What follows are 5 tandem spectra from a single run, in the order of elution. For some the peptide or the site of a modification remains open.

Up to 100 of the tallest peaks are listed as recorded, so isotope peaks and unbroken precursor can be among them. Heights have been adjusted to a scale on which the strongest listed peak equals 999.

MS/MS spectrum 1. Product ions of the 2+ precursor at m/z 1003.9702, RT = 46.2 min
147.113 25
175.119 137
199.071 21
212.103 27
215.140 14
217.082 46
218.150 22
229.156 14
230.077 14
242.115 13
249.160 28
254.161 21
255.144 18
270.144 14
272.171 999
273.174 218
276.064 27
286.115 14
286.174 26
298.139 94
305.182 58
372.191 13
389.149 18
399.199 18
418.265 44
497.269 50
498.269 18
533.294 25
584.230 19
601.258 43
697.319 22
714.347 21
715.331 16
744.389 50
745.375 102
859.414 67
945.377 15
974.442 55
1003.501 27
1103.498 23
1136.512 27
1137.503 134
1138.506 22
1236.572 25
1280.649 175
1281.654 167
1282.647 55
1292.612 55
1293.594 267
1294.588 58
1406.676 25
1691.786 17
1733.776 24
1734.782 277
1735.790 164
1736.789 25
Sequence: DTVGNNIGVYDNPN[Deamidated]DLSAK (0.55) or DTVGNNIGVYDN[Deamidated]PNDLSAK (0.45)
Too few site-determining ions to place the modification firmly.
Measured neutral mass: 2005.926 Da
Ion assignments (best match): 1293.594 = y12, 1137.503 = y10, 745.375 = y7, 298.139 = b3-H2O, 859.414 = y8, 305.182 = y3, 1294.588 = y12 iso1, 974.442 = y9, 217.082 = b2, 418.265 = y4, 601.258 = b6, 533.294 = y5, 147.113 = y1, 1236.572 = y11, 1406.676 = y13, 218.150 = y2, 1138.506 = y10 iso1, 697.319 = b7-NH3, 714.347 = b7, 199.071 = b2-H2O, 584.230 = b6-NH3, 399.199 = internal-GNNI, 1691.786 = y16, 286.115 = internal-GNN

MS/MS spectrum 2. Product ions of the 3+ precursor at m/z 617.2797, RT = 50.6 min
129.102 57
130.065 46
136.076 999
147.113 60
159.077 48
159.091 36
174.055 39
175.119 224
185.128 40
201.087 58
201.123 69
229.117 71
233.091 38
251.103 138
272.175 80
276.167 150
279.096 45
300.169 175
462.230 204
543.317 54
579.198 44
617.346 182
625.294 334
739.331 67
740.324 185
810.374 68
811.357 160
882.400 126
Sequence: YDANN[Deamidated]IYLAAN[Deamidated]YGETR (0.60) or YDAN[Deamidated]NIYLAAN[Deamidated]YGETR (0.40)
Too few site-determining ions to place the modification firmly.
Measured neutral mass: 1848.817 Da
Ion assignments (best match): 136.076 = imm. Y, 625.294 = y5, 175.119 = y1, 462.230 = y4, 740.324 = y6, 811.357 = y7, 276.167 = y2, 251.103 = a2, 882.400 = y8, 229.117 = internal-N[Deamidated]I, 201.123 = internal-N[Deamidated]I-CO, 279.096 = b2, 579.198 = b5, 185.128 = internal-LA

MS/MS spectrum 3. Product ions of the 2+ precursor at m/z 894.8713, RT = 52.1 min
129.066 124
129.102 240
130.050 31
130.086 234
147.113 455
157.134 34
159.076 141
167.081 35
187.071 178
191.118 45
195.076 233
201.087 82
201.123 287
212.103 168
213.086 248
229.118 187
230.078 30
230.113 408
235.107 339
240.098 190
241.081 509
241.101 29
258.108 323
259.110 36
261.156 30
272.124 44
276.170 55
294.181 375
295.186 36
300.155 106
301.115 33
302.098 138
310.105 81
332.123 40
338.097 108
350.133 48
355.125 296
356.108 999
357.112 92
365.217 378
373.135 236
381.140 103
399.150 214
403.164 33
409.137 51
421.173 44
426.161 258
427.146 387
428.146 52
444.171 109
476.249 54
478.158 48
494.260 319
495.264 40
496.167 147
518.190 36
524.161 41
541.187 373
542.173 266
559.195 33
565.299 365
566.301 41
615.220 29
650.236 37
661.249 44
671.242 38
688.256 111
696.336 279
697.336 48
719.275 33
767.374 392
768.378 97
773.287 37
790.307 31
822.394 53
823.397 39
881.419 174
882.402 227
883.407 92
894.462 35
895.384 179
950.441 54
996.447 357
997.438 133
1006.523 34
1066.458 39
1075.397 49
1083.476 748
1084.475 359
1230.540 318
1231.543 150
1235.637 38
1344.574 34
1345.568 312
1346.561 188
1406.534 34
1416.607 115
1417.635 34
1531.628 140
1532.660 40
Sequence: QEDAN[Deamidated]FSNN[Deamidated]AMAEAFK (0.80) or QEDAN[Deamidated]FSN[Deamidated]NAMAEAFK (0.20)
Too few site-determining ions to place the modification firmly.
Measured neutral mass: 1787.728 Da
Ion assignments (best match): 356.108 = b3-NH3, 1083.476 = y10, 241.081 = b2-NH3, 147.113 = y1, 230.113 = a2, 767.374 = y7, 427.146 = b4-NH3, 365.217 = y3, 294.181 = y2, 541.187 = b5-H2O, 565.299 = y5, 1084.475 = y10 iso1, 996.447 = y9, 235.107 = internal-FS, 258.108 = b2, 494.260 = y4, 1230.540 = y11, 1345.568 = y12, 355.125 = b3-H2O, 696.336 = y6, 542.173 = b5-NH3, 426.161 = b4-H2O, 129.102 = y1-H2O, 373.135 = b3, 130.086 = y1-NH3, 882.402 = y8, 240.098 = b2-H2O, 1346.561 = y12 iso1, 187.071 = internal-DA, 1231.543 = y11 iso1, 159.076 = internal-DA-CO, 1531.628 = y14, 302.098 = internal-DAN[Deamidated], 1416.607 = y13, 688.256 = b6-H2O, 444.171 = b4, 768.378 = y7 iso1, 883.407 = y8 iso1, 357.112 = b3-NH3 iso1, 201.087 = internal-AE, 276.170 = y2-H2O, 476.249 = y4-H2O, 428.146 = b4-NH3 iso1, 1075.397 = b10-H2O, 697.336 = y6 iso1, 350.133 = internal-N[Deamidated]FS, 272.124 = internal-AEA, 421.173 = internal-AN[Deamidated]FS, 566.301 = y5 iso1, 332.123 = internal-N[Deamidated]FS-H2O, 495.264 = y4 iso1, 1066.458 = y10-NH3, 295.186 = y2 iso1, 259.110 = b2 iso1, 301.115 = internal-NN[Deamidated]A, 403.164 = internal-AMAE, 559.195 = b5, 230.078 = internal-NN[Deamidated], 241.101 = b2-H2O iso1

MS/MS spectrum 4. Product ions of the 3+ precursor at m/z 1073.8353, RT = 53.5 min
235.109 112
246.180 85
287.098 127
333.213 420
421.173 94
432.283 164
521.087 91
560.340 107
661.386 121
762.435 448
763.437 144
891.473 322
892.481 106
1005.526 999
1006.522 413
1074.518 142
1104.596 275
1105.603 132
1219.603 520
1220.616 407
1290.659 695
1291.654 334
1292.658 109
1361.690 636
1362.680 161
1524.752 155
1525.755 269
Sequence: GNDTDTYALKDTN[Deamidated]GNLYAADVNETTGAVSVK picked at isotope +1 (0.70) or GNDTDTYALKDTNGN[Deamidated]LYAADVNETTGAVSVK picked at isotope +1 (0.10)
Measured neutral mass: 3218.484 Da (M+1 peak)
Ion assignments (best match): 1005.526 = y10, 1290.659 = y13, 1361.690 = y14, 1219.603 = y12, 762.435 = y8, 333.213 = y3, 1006.522 = y10 iso1, 1220.616 = y12 iso1, 1291.654 = y13 iso1, 891.473 = y9, 1104.596 = y11, 1525.755 = y15 iso1, 432.283 = y4, 1524.752 = y15, 763.437 = y8 iso1, 1105.603 = y11 iso1, 287.098 = b3, 661.386 = y7, 235.109 = internal-YA, 1292.658 = y13 iso2, 560.340 = y6, 892.481 = y9 iso1, 421.173 = internal-YAAD, 246.180 = y2

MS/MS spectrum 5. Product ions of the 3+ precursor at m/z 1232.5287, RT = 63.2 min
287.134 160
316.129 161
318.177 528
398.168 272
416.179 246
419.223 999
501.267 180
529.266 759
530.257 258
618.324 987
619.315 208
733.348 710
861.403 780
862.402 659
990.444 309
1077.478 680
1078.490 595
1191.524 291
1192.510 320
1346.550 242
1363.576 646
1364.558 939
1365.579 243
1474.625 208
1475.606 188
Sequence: GETQINSDLTGYGQWEYNFQGNN[Deamidated]SEGADAQTGNK picked at isotope +1 (0.25) or GETQIN[Deamidated]SDLTGYGQWEYNFQGNN[Deamidated]SEGADAQTGNK (0.25) or GETQINSDLTGYGQWEYN[Deamidated]FQGNN[Deamidated]SEGADAQTGNK (0.10) or GETQINSDLTGYGQWEYNFQGN[Deamidated]NSEGADAQTGNK picked at isotope +1 (0.10)
Measured neutral mass: 3694.564 Da (M+1 peak)
Ion assignments (best match): 419.223 = y4, 618.324 = y6, 861.403 = y9, 529.266 = b5, 733.348 = y7, 1077.478 = y11, 862.402 = y9 iso1, 1363.576 = y14, 1078.490 = y11 iso1, 318.177 = y3, 1192.510 = y12, 990.444 = y10, 398.168 = b4-H2O, 530.257 = y5-NH3, 416.179 = b4, 1346.550 = y14-NH3, 1474.625 = y15-NH3, 501.267 = a5, 316.129 = internal-WE, 287.134 = internal-QTG

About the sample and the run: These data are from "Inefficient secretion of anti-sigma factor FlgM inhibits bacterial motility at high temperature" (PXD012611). The origin of the sample is Escherichia coli. The study compares the proteome and transcriptome of Escherichia coli grown at 37°C and at febrile 42°C to explain why motility drops at high temperature. Proteomes were measured by data-independent acquisition, with a project-specific spectral library built from a pooled peptide sample split into high-pH fractions. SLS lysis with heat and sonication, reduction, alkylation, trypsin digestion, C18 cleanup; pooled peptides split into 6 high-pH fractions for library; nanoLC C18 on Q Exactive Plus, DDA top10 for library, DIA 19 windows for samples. Conditions of this sample: run type: fraction series; material: cells; pool: peptides of all growth temperatures (37°C and 42°C); extract: high pH reversed-phase peptide fraction. Protein digestion was performed with trypsin.